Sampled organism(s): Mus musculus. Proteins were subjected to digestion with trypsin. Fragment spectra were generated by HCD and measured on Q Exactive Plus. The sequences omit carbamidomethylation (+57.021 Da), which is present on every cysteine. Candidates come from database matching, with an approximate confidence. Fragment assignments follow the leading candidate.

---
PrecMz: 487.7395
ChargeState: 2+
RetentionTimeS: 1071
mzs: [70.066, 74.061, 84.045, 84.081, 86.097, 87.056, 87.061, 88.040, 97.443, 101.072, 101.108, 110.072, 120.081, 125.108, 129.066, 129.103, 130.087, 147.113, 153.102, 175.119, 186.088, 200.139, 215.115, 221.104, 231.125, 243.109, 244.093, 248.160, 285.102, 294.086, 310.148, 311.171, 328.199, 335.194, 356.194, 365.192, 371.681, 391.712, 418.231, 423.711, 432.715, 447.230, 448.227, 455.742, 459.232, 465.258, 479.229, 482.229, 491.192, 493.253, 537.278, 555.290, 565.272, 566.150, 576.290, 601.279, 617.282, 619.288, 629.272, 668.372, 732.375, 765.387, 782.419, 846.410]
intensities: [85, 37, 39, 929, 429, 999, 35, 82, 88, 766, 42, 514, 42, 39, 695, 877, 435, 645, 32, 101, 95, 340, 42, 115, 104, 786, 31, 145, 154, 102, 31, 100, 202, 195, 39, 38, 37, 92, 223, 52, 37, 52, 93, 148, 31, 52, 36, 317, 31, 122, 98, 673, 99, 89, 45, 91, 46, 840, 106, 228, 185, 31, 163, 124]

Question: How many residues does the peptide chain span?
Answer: 9 amino acid residues.

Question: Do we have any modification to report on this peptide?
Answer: Yes, the following: oxidation on M6.

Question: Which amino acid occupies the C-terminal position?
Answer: Lysine, symbol K.

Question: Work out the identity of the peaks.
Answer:
147.113 → y1 +K
248.160 → y2 +T
335.194 → y3 +S
482.229 → y4 +M(+15.99)
619.288 → y5 +H
310.148 → y5^2
732.375 → y6 +I
846.410 → y7 +N
423.711 → y7^2
459.232 → y8^2 +A
129.066 → b2 +GA
243.109 → b3 +N
356.194 → b4 +I
493.253 → b5 +H
129.103 → y1-H2O
130.087 → y1-NH3
418.231 → y4-CH4SO
555.290 → y5-CH4SO
601.279 → y5-H2O
668.372 → y6-CH4SO
782.419 → y7-CH4SO
391.712 → y7-CH4SO^2
576.290 → b6-CH4SO
101.072 → a2
215.115 → a3
328.199 → a4
465.258 → a5
455.742 → parent-CH4SO^2
479.229 → parent-NH3^2
186.088 → int. AN
285.102 → int. HM(+15.99)
365.192 → int. NIH
74.061 → immonium T
84.081 → immonium K-NH3
86.097 → immonium L/I
87.056 → immonium N
101.108 → immonium K
110.072 → immonium H

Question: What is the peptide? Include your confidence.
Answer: GANIHM(+15.99)STK (0.99)

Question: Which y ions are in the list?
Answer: y1, y2, y3, y4, y5, y6, y7 and y8.

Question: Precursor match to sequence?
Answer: -0.7 ppm, based on a calculated m/z of 487.7398.